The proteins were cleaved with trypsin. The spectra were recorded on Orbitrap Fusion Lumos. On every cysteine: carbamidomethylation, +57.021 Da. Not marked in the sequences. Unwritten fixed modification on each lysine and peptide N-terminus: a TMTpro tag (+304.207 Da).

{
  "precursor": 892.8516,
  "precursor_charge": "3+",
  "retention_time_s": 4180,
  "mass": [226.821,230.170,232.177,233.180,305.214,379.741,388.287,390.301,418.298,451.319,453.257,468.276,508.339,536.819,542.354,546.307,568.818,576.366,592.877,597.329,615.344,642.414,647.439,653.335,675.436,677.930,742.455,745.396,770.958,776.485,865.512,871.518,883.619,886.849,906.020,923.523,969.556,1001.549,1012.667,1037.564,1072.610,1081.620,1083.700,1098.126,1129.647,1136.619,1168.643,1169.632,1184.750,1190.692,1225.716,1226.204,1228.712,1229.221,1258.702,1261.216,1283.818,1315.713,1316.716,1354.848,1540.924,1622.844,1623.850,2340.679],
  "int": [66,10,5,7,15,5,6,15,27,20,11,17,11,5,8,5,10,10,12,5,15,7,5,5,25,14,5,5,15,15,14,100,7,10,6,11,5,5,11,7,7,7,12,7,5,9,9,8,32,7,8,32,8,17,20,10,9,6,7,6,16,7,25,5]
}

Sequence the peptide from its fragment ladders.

Precursor m/z 892.8516, charge 3+, neutral mass 2675.533 Da.

With water plus a proton (19.018) as the starting point, the y ladder from the C-terminus reads:
y1 451.319: +432.301 = K(+304.21)
y2 883.619: +432.300 = K(+304.21)
y3 1012.667: +129.048 = E
y4 1083.700: +71.033 = A
y5 1184.750: +101.050 = T
y6 1283.818: +99.068 = V
y7 1354.848: +71.030 = A
y 1540.924: +186.076 = a gap that fits W, or A + D, or E + G (order open)
Taking the last y ion from MH+ leaves 1135.62 = a gap of unknown composition

b-ion ladder, read starting at the N-terminus, from a single proton (1.007):
b1 418.298: +417.291 = L/I with the terminal +304.21
b3 576.366: +158.068 = a gap that fits A + S, or G + T (order open)
b4 675.436: +99.070 = V
b5 776.485: +101.049 = T
b6 923.523: +147.038 = M(+15.99)
b7 1037.564: +114.041 = N
b8 1136.619: +99.055 = V

Result: L[gap 158.068]VTM[Oxidation]NV[gap 186.076]AVTAEKK, incomplete where a mass is shown. I and L are not distinguished.

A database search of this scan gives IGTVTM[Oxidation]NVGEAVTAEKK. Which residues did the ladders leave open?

158.068: GT, 158.069 by calculation
186.076: GE, 186.064 by calculation
Total: 2675.535 Da calculated, 2675.533 Da from the precursor.

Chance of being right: 0.99
Labelled peaks:
precursor-CH4SO+++	871.518
y(5)+	1184.750
b(1)+	418.298
b(4)+	675.436
y(1)+	451.319
b(10)-CH4SO+	1258.702
y(9)+	1540.924
a(1)+	390.301
cleaved tag	305.214
y(9)++	770.958
b(5)+	776.485
y(7)++	677.930
y(5)++	592.877
y(4)+	1083.700
b(6)+	923.523
y(3)+	1012.667
b(3)+	576.366
precursor-H2O+++	886.849
b(8)+	1136.619
y(6)+	1283.818
y(4)++	542.354
b(7)+	1037.564
y(6)++	642.414
y(2)+	883.619
y(7)+	1354.848
y(8)++	742.455
a(4)+	647.439
b(9)-CH4SO+	1129.647
y(13)-CH4SO++	969.556
y(13)++	1001.549